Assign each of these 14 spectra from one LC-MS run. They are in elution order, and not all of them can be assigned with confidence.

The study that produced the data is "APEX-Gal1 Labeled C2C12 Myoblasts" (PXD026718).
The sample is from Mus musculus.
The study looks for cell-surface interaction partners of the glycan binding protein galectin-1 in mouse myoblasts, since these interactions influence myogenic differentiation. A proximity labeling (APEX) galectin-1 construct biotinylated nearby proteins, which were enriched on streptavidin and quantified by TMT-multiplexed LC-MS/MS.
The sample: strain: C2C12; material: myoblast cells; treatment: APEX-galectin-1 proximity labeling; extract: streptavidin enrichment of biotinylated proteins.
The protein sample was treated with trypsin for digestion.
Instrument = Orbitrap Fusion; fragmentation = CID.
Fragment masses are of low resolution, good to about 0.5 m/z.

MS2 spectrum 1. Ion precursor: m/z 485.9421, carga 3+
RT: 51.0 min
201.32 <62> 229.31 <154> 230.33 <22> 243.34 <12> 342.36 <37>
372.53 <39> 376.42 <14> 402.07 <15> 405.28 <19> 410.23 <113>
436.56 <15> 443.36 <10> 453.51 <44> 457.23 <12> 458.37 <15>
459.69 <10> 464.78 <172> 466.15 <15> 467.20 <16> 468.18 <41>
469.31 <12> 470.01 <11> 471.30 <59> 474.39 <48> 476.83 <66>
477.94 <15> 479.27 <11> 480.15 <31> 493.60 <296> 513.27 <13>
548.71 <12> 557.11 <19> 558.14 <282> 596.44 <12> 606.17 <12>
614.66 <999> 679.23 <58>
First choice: VELEGGQGPGK[TMT6plex]R - confident, 99%
PTMs: a TMT 6/10/11-plex tag on K11 | Molecular formula: C59[13C]4H107N18[15N]O20 | Precursor mass error: +0.0 ppm | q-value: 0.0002
Identified fragments: {"201.32": "a2", "229.31": "b2", "342.36": "b3", "410.23": "y10+++", "464.78": "y7++", "471.30": "b4", "480.15": "p-H2O+++", "493.60": "y8++", "558.14": "y9++", "614.66": "y10++", "679.23": "y11++"}

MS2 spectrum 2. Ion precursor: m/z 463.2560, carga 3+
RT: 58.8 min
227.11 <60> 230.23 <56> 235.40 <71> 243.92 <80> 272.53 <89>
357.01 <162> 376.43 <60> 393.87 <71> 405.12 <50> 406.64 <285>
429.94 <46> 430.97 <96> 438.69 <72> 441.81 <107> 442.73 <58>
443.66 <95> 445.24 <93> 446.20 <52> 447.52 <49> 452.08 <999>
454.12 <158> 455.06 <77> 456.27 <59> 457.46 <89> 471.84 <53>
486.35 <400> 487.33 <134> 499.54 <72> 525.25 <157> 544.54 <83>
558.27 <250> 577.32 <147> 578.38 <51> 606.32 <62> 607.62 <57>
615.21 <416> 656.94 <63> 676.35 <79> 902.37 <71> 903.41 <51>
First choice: K[TMT6plex]QPEVWESR - possible, 55%
Identified fragments: {"357.01": "b4++", "406.64": "b5++", "452.08": "y7++", "457.46": "p-H2O+++", "486.35": "b2", "487.33": "b2 iso1", "499.54": "b6++", "577.32": "y4", "578.38": "y4 iso1", "607.62": "b8++", "676.35": "y5", "902.37": "y7", "903.41": "y7 iso1"}

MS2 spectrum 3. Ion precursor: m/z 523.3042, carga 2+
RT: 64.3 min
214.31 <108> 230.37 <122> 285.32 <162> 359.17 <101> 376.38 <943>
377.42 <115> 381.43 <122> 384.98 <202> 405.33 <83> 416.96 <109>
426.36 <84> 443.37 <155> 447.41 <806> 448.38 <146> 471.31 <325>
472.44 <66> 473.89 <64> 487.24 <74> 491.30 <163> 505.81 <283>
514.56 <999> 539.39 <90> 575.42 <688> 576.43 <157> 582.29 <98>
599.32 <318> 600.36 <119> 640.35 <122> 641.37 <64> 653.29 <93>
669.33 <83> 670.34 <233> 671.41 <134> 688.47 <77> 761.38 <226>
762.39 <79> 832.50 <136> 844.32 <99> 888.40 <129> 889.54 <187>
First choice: VNAWQAK[TMT6plex] - confident, 99%
PTMs: a TMT 6/10/11-plex tag on K7 | Molecular formula: C45[13C]4H77N12[15N]O12 | Precursor mass error: +1.8 ppm | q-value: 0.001
Identified fragments: {"285.32": "b3", "376.38": "y1", "377.42": "y1 iso1", "381.43": "y4++", "416.96": "y5++", "447.41": "y2", "448.38": "y2 iso1", "471.31": "b4", "472.44": "b4 iso1", "473.89": "y6++", "514.56": "p-H2O++", "575.42": "y3", "576.43": "y3 iso1", "582.29": "b5-NH3", "599.32": "b5", "600.36": "b5 iso1", "653.29": "b6-NH3", "670.34": "b6", "671.41": "b6 iso1", "761.38": "y4", "762.39": "y4 iso1", "832.50": "y5"}

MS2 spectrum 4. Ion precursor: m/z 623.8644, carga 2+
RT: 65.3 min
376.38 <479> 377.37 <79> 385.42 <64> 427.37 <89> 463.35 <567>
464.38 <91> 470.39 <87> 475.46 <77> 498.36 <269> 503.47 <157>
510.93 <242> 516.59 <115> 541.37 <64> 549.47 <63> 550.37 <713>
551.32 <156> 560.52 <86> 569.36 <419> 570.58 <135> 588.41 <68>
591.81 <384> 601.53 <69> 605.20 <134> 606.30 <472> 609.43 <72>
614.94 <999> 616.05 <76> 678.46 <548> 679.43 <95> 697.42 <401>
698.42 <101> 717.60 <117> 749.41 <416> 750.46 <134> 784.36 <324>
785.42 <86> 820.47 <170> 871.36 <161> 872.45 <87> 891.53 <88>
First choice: LLEAAAQSSK[TMT6plex] - confident, 99%
PTMs: a TMT 6/10/11-plex tag on K10 | Molecular formula: C51[13C]4H96N13[15N]O18 | Precursor mass error: +0.9 ppm | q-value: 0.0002
Identified fragments: {"376.38": "y1", "377.37": "y1 iso1", "427.37": "b4", "463.35": "y2", "464.38": "y2 iso1", "498.36": "b5", "510.93": "y8++", "541.37": "a6", "550.37": "y3", "569.36": "b6", "614.94": "p-H2O++", "678.46": "y4", "697.42": "b7", "698.42": "b7 iso1", "749.41": "y5", "750.46": "y5 iso1", "784.36": "b8", "785.42": "b8 iso1", "820.47": "y6", "871.36": "b9", "872.45": "b9 iso1", "891.53": "y7"}

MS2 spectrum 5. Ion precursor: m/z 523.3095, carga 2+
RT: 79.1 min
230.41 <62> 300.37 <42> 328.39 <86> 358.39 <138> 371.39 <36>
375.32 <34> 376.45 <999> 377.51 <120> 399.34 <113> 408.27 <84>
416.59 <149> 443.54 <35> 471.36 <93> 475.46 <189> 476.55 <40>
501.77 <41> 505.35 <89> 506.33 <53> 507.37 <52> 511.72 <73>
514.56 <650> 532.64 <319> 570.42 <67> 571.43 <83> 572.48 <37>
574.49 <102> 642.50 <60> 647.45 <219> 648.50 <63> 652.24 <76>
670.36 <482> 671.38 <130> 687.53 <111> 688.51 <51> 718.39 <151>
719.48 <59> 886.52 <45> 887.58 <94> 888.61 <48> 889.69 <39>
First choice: VDIADGVK[TMT6plex] - confident, 99%
PTMs: a TMT 6/10/11-plex tag on K8 | Molecular formula: C43[13C]4H81N10[15N]O15 | Precursor mass error: +2.5 ppm | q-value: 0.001
Identified fragments: {"300.37": "a3", "328.39": "b3", "358.39": "y1-H2O", "371.39": "a4", "376.45": "y1", "377.51": "y1 iso1", "399.34": "b4", "416.59": "y6++", "475.46": "y2", "476.55": "y2 iso1", "514.56": "p-H2O++", "532.64": "y3", "571.43": "b6", "572.48": "b6 iso1", "642.50": "a7", "647.45": "y4", "648.50": "y4 iso1", "670.36": "b7", "671.38": "b7 iso1", "718.39": "y5", "719.48": "y5 iso1"}

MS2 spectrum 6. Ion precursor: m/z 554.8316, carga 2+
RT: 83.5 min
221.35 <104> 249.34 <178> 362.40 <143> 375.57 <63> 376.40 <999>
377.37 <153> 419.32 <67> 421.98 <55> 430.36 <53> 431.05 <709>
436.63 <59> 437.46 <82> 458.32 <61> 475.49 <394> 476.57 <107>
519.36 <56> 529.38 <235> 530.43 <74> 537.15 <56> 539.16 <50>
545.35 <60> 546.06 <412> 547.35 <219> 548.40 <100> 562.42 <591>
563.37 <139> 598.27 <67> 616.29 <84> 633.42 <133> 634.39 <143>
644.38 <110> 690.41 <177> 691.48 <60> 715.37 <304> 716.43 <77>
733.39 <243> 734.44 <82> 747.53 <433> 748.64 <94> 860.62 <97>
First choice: TFLGGASVK[TMT6plex] - confident, 99%
PTMs: a TMT 6/10/11-plex tag on K9 | Molecular formula: C48[13C]4H86N11[15N]O14 | Precursor mass error: -0.4 ppm | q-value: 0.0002
Identified fragments: {"221.35": "a2", "249.34": "b2", "362.40": "b3", "376.40": "y1", "377.37": "y1 iso1", "419.32": "b4", "421.98": "y7-H2O++", "431.05": "y7++", "475.49": "y2", "476.57": "y2 iso1", "519.36": "a6", "529.38": "b6-H2O", "530.43": "b6-H2O iso1", "545.35": "y3-NH3", "546.06": "p-H2O++", "547.35": "b6", "548.40": "b6 iso1", "562.42": "y3", "563.37": "y3 iso1", "616.29": "b7-H2O", "633.42": "y4", "634.39": "b7", "690.41": "y5", "691.48": "y5 iso1", "715.37": "b8-H2O", "716.43": "b8-H2O iso1", "733.39": "b8", "734.44": "b8 iso1", "747.53": "y6", "748.64": "y6 iso1", "860.62": "y7"}

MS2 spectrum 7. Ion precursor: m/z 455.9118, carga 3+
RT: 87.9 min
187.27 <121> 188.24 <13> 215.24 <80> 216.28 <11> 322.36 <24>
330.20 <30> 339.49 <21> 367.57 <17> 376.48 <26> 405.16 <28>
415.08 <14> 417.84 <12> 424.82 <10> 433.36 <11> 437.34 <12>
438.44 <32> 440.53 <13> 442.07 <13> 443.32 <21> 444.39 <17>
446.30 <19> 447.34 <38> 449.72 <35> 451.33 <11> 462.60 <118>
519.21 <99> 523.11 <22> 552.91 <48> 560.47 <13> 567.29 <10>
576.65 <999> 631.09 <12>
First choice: DVDLDK[TMT6plex]EFR - confident, 99%
PTMs: a TMT 6/10/11-plex tag on K6 | Molecular formula: C57[13C]4H97N14[15N]O20 | Precursor mass error: -0.2 ppm | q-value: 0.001
Identified fragments: {"187.27": "a2", "215.24": "b2", "322.36": "y2", "330.20": "b3", "405.16": "y4++", "443.32": "b4", "462.60": "y5++", "519.21": "y6++", "523.11": "b7++", "576.65": "y7++"}

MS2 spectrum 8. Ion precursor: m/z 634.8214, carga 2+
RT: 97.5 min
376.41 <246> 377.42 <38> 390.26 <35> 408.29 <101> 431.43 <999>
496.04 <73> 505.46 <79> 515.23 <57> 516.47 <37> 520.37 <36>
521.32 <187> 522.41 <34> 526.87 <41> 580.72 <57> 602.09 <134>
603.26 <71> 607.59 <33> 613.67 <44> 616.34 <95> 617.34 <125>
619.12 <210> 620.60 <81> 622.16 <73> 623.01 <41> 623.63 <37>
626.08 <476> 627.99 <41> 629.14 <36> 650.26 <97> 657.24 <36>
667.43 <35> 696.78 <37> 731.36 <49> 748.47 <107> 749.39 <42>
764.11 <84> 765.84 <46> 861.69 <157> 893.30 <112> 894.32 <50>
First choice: DYEPPFGSK[TMT6plex] - confident, 99%
PTMs: a TMT 6/10/11-plex tag on K9 | Molecular formula: C56[13C]4H86N11[15N]O18 | Precursor mass error: -0.4 ppm | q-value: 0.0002
Identified fragments: {"376.41": "y1", "377.42": "y1 iso1", "390.26": "b3-H2O", "408.29": "b3", "431.43": "y6++", "496.04": "y7++", "505.46": "b4", "520.37": "y3", "626.08": "p-H2O++", "667.43": "y4", "731.36": "b6-H2O", "861.69": "y6", "893.30": "b8", "894.32": "b8 iso1"}

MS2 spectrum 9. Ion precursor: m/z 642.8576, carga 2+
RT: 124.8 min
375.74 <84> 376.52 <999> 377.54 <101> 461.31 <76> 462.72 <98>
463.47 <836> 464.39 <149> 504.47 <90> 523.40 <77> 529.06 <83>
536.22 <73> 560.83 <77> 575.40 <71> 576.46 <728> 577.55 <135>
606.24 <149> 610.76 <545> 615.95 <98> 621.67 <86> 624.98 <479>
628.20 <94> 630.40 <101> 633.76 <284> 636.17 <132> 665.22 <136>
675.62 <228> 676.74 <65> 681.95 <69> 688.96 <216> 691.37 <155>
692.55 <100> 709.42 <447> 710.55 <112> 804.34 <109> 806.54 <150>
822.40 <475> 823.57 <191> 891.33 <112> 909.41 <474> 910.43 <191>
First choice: DLSYMVISK[TMT6plex] - confident, 99%
PTMs: a TMT 6/10/11-plex tag on K9 | Molecular formula: C55[13C]4H98N11[15N]O17S | Precursor mass error: +0.6 ppm | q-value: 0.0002
Identified fragments: {"376.52": "y1", "377.54": "y1 iso1", "461.31": "b4-H2O", "463.47": "y2", "464.39": "y2 iso1", "529.06": "y7++", "576.46": "y3", "577.55": "y3 iso1", "633.76": "p-H2O++", "675.62": "y4", "676.74": "y4 iso1", "691.37": "b6-H2O", "709.42": "b6", "710.55": "b6 iso1", "804.34": "b7-H2O", "806.54": "y5", "822.40": "b7", "823.57": "b7 iso1", "909.41": "b8", "910.43": "b8 iso1"}

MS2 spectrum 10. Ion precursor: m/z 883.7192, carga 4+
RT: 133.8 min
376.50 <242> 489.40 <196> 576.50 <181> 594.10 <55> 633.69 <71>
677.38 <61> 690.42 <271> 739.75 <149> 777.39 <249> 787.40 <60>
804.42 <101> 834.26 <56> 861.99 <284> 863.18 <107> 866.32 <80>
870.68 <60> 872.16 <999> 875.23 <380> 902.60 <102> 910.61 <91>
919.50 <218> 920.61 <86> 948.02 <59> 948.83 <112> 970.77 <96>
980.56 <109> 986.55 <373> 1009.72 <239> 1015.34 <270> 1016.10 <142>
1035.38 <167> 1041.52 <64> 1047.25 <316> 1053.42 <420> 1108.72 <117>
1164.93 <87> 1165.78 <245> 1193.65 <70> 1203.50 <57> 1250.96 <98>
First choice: [TMT6plex]-KFEFIQDESGGDK[TMT6plex]EFLGNLDNNSLK[TMT6plex] - probable, 90%; K[TMT6plex]FEFIQDESGGDK[TMT6plex]EFLGNLDNNSLK[TMT6plex] - unlikely, 10%
PTMs: a TMT 6/10/11-plex tag on the N-terminus, a TMT 6/10/11-plex tag on K13 and a TMT 6/10/11-plex tag on K25 | Molecular formula: C149[13C]12H250N35[15N]3O50 | Precursor mass error: -0.7 ppm
Identified fragments for the leading candidate: {"376.50": "y1", "489.40": "y2", "576.50": "y3", "677.38": "b9++", "690.42": "y4", "739.75": "b15+++", "777.39": "b16+++", "787.40": "y5-NH3", "804.42": "y5", "834.26": "b18+++", "872.16": "b19+++", "902.60": "y6-NH3", "919.50": "y6", "920.61": "y6 iso1", "970.77": "b13++", "986.55": "b22+++", "1015.34": "b23+++", "1035.38": "b14++", "1108.72": "b15++", "1164.93": "b16++", "1193.65": "b17++", "1203.50": "y9", "1250.96": "b18++"}

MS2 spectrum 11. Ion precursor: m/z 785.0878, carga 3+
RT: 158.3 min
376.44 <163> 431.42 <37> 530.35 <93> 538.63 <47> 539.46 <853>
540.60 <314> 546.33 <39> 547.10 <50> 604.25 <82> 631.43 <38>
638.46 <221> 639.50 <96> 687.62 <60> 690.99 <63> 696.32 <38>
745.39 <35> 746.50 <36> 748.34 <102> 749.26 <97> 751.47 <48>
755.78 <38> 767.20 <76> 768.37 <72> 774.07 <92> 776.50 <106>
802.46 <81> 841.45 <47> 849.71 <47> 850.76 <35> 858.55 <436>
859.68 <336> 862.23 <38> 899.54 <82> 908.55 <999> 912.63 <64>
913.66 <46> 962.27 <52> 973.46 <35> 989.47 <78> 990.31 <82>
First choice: GLLFVTNIDSSDPDQLVYK[TMT6plex] - confident, 99%
PTMs: a TMT 6/10/11-plex tag on K19 | Molecular formula: C104[13C]4H170N23[15N]O34 | Precursor mass error: -0.0 ppm | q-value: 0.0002
Identified fragments: {"376.44": "y1 or y4++", "431.42": "b4", "530.35": "b5", "539.46": "y2", "540.60": "y2 iso1", "546.33": "y7++", "631.43": "b6", "638.46": "y3", "639.50": "y3 iso1", "690.99": "y10++", "745.39": "b7", "748.34": "y11++", "751.47": "y4", "841.45": "b8-NH3", "858.55": "b8 or b16++", "862.23": "y13++", "912.63": "y14++", "962.27": "y15++", "973.46": "b9", "989.47": "b18++"}

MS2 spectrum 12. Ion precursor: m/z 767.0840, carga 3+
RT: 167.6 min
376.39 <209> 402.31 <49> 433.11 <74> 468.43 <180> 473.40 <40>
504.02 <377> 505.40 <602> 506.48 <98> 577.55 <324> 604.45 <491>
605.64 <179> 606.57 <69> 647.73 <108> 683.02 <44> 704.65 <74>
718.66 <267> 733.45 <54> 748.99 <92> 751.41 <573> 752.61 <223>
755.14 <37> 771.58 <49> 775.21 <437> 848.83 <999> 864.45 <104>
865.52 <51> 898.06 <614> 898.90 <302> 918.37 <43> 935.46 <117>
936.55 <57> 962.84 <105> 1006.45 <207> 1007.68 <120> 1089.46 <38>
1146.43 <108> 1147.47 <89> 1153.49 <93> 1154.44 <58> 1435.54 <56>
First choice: [TMT6plex]-AYSEALAAFGN[Ammonia-loss]GALFVEK[TMT6plex] - possible, 50%
Identified fragments: {"468.43": "y6++ or b7++", "504.02": "b8++", "505.40": "y2", "506.48": "y2 iso1", "577.55": "b9++", "604.45": "y3", "605.64": "y3 iso1", "647.73": "y10++", "718.66": "y12++ or b13++", "751.41": "y4 or b5", "775.21": "y13++ or b14++", "848.83": "b15++", "864.45": "y5 or b6", "898.06": "b16++", "935.46": "y6 or b7", "962.84": "b17++", "1006.45": "b8", "1089.46": "y8", "1146.43": "y9", "1147.47": "y9 iso1", "1153.49": "b9", "1154.44": "b9 iso1"}

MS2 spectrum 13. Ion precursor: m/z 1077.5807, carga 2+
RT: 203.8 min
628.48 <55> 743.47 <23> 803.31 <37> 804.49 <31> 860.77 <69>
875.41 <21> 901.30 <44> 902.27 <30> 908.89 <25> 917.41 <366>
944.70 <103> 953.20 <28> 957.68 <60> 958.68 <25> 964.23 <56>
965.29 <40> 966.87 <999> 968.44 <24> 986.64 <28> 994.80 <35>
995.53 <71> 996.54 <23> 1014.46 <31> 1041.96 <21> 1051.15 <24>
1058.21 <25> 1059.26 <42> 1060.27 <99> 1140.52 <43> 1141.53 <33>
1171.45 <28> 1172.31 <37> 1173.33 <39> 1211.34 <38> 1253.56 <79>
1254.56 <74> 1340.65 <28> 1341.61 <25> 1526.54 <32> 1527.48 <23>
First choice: [TMT6plex]-ATLINDSPVLSYTDLVGF - probable, 90%
PTMs: a TMT 6/10/11-plex tag on the N-terminus | Molecular formula: C96[13C]4H157N20[15N]O31 | Precursor mass error: +0.4 ppm | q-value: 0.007
Identified fragments: {"628.48": "b4", "901.30": "y8", "902.27": "y8 iso1", "944.70": "b7", "1014.46": "y9", "1140.52": "b9", "1141.53": "b9 iso1", "1253.56": "b10", "1254.56": "b10 iso1", "1340.65": "b11", "1341.61": "b11 iso1", "1526.54": "y14", "1527.48": "y14 iso1"}

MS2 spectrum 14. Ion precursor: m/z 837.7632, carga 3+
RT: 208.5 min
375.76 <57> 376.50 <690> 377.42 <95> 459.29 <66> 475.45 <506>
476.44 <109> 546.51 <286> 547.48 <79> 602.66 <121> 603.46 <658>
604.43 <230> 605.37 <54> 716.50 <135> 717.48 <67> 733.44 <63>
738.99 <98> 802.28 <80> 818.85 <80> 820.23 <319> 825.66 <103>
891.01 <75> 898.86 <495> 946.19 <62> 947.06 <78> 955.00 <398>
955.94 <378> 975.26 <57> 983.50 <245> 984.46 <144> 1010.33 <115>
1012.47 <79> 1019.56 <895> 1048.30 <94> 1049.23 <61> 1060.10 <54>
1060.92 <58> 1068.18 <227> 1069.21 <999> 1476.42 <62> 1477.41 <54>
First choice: NMNVEEM[Oxidation]LASEVLGDFLGAVK[TMT6plex] - probable, 85%
PTMs: oxidation on M7 and a TMT 6/10/11-plex tag on K21 | Molecular formula: C106[13C]4H180N25[15N]O36S2 | Precursor mass error: +3.1 ppm
Identified fragments: {"376.50": "y1", "377.42": "y1 iso1", "459.29": "b4", "475.45": "y2", "476.44": "y2 iso1", "546.51": "y3", "547.48": "y3 iso1", "603.46": "y4", "604.43": "y4 iso1", "716.50": "y5", "738.99": "b13++", "946.19": "b17-H2O++", "955.00": "b17++", "983.50": "b18++", "1010.33": "b19-H2O++", "1048.30": "b9", "1049.23": "b9 iso1"}